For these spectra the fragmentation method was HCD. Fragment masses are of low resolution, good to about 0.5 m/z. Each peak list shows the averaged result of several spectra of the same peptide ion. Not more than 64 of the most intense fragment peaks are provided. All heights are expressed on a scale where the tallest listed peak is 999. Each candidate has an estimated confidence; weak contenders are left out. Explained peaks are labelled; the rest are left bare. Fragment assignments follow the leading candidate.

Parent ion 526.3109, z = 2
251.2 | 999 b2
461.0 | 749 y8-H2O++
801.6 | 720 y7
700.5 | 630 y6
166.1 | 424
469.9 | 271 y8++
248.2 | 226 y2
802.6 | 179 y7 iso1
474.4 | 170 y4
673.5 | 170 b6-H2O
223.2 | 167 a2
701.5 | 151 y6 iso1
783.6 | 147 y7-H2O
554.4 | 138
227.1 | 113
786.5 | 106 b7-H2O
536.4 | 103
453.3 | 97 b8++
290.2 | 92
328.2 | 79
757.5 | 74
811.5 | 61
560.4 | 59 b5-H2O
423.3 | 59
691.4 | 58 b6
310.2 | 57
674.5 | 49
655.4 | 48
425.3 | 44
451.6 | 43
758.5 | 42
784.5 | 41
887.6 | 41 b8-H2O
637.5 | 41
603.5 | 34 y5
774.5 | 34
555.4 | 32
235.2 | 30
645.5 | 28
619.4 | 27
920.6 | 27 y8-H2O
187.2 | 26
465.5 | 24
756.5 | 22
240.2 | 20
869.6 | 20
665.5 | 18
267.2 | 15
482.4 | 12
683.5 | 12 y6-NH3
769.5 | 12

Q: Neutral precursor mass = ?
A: Mass (neutral) 1050.607 Da, computed as (m/z − 1.00728) × 2.

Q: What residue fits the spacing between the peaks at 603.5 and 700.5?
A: The residue matching the gap of 97.0 is proline (P), residue mass 97.1.

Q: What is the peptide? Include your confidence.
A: IHTPELLTK (0.99)